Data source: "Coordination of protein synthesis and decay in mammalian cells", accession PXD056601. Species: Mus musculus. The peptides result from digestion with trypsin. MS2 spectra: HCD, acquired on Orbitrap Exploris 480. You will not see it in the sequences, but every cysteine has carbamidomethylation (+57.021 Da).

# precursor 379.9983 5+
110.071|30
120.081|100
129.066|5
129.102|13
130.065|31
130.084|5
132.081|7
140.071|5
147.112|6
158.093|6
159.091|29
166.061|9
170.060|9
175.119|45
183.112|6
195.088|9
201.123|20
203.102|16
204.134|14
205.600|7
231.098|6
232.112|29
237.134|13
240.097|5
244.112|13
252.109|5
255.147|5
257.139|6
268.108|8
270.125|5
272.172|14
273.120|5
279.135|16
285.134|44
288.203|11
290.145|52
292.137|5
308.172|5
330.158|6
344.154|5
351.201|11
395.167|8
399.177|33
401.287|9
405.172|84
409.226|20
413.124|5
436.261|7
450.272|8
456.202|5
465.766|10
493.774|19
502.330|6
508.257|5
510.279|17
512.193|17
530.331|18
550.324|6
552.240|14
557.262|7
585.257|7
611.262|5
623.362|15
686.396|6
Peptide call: VHCDVQQVLGHLTHPR
Confidence: almost certain, 99%
Theoretical neutral mass: 1894.9584 Da
Cleavages seen: 9 of 15
Source protein: Tubulin--tyrosine ligase-like protein 12 (Ttll12, Q3UDE2)
Protein positions: 302-317
Organism: Mus musculus
Observed mass: 1894.955 Da
Peak identities:
  175.119 y1
  110.071 imm H
  409.226 y3
  510.279 y4
  512.193 b4
  623.362 y5
  272.172 y2
  237.134 b2
  465.766 y8^2
  158.093 y1-NH3
  413.124 int. HCD
  611.262 b5
  308.172 int. LGH
  255.147 y2-NH3